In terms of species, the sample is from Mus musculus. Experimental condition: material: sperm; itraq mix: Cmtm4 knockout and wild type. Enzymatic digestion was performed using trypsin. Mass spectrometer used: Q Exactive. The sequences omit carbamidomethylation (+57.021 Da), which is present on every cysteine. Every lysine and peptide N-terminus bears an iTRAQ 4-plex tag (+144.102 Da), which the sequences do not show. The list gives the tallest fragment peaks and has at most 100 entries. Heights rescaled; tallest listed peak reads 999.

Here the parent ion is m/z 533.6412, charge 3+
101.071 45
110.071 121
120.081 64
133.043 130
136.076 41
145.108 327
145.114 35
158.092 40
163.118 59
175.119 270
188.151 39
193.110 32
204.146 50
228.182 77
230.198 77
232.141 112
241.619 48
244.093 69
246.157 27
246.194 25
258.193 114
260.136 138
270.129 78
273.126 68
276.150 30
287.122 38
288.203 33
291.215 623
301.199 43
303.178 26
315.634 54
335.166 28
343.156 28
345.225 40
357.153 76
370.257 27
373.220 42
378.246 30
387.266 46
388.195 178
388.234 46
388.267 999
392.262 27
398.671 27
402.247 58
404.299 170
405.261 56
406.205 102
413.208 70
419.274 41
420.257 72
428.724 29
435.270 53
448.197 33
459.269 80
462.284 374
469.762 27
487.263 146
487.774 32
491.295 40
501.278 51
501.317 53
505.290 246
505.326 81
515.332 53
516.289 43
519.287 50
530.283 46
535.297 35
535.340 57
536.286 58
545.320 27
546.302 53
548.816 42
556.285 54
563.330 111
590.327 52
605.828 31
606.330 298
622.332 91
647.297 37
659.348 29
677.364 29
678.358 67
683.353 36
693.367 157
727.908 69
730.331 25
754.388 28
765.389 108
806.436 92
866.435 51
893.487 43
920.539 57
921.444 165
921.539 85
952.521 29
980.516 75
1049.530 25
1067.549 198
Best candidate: SSSIASFKDPK
How sure: 0.99
PTMs: only the fixed ones
Elemental formula: C63[13C]9H119N16[15N]3O21
Intensity explained: 36%
Bonds covered: 8 of 10
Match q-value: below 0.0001
Source protein: Plastin-2 (Lcp1, Q61233)
Protein positions: 535-545
Organism: Mus musculus
Precursor neutral mass: 1597.902 Da
Marked peaks: {"388.27": "y2", "291.22": "y1", "145.11": "cleaved tag", "606.33": "b9(2+)", "388.20": "b3-18", "232.14": "b1", "406.21": "b3", "622.33": "int SFKD", "120.08": "imm. F", "590.33": "b5", "501.28": "b4-18", "519.29": "b4", "204.15": "a1", "548.82": "b8(2+)", "491.30": "a4", "535.30": "int FKD", "659.35": "b6-18", "677.36": "b6", "370.26": "y2-18"}